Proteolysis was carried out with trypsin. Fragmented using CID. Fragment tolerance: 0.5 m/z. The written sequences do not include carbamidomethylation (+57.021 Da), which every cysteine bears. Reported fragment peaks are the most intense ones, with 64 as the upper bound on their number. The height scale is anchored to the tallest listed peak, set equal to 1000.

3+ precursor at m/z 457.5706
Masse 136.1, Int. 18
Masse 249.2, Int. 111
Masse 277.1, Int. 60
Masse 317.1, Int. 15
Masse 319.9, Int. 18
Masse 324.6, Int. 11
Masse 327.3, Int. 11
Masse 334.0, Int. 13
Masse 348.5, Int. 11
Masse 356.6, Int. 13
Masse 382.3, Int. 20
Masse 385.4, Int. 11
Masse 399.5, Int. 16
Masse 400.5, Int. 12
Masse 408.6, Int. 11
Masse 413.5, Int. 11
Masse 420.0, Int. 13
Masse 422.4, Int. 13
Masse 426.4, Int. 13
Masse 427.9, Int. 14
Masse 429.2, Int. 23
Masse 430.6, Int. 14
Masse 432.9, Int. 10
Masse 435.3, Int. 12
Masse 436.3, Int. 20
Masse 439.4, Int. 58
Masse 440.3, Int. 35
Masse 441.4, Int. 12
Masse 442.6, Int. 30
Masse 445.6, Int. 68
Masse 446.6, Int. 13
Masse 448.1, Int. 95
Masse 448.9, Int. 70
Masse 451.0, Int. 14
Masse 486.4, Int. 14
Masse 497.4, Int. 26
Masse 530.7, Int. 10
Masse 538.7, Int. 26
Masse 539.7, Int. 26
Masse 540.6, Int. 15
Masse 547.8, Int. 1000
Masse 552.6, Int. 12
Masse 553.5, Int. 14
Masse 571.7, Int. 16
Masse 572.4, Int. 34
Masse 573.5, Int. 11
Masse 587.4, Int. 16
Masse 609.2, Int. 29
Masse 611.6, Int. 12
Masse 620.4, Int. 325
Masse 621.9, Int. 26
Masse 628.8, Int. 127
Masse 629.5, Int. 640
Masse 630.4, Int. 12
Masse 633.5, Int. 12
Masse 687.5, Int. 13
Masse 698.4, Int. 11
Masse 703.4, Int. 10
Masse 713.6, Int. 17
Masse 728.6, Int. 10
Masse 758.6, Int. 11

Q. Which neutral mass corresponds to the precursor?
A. The value is 1369.690 Da, the product of (m/z − 1.00728) and 3.

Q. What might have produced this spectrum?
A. IYTNMDK(+8)DVQK(+8) (99%)

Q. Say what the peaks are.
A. 249.2 -> a2 or y4++, 277.1 -> b2, 382.3 -> y3, 547.8 -> y9++, 609.2 -> b10++, 620.4 -> y10-H2O++, 629.5 -> y10++

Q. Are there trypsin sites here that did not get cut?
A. No missed sites.

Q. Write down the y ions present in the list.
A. y3, y9 and y10.